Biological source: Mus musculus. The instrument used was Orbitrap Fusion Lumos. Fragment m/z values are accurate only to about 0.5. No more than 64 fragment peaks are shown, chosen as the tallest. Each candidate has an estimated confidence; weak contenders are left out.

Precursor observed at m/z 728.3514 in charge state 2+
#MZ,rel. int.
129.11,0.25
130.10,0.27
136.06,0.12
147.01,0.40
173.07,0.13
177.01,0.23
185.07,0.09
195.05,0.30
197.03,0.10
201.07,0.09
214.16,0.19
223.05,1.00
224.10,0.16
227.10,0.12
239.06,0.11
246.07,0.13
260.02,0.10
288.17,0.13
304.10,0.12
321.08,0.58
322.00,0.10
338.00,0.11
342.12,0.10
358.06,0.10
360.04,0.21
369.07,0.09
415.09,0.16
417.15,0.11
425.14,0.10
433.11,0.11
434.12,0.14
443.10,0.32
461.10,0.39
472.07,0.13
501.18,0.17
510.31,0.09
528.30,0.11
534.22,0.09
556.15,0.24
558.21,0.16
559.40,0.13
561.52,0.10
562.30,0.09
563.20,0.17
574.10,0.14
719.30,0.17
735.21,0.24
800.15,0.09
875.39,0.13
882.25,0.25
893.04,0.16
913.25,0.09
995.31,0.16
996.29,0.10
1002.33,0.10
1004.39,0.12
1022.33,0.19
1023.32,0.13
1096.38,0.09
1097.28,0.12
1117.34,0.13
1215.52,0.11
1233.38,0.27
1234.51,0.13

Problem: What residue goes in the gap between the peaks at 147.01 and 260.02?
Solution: The residue mass of leucine or isoleucine (L/I) is 113.08, which matches the gap of 113.01.

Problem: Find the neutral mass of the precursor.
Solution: 1454.688 Da, from (m/z − 1.00728) × 2.

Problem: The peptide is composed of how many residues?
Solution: Peptide length = 12 residues.

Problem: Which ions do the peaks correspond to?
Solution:
m/z 147.01: y1
m/z 260.02: y2
m/z 461.10: y4
m/z 501.18: y9^2
m/z 882.25: b7
m/z 995.31: b8
m/z 443.10: y4-18
m/z 556.15: b5-98
m/z 719.30: p-18^2
m/z 996.29: b8 iso1

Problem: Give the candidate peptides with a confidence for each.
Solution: C[+57.0215]T[+79.9663]LAQDIISNLK
ID confidence: 0.98

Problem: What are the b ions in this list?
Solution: b7 and b8.

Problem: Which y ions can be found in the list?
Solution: y1, y2, y4 and y9.

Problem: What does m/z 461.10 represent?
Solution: What appears at m/z 461.10 is y4, namely the last 4 residues (SNLK), charge 1+.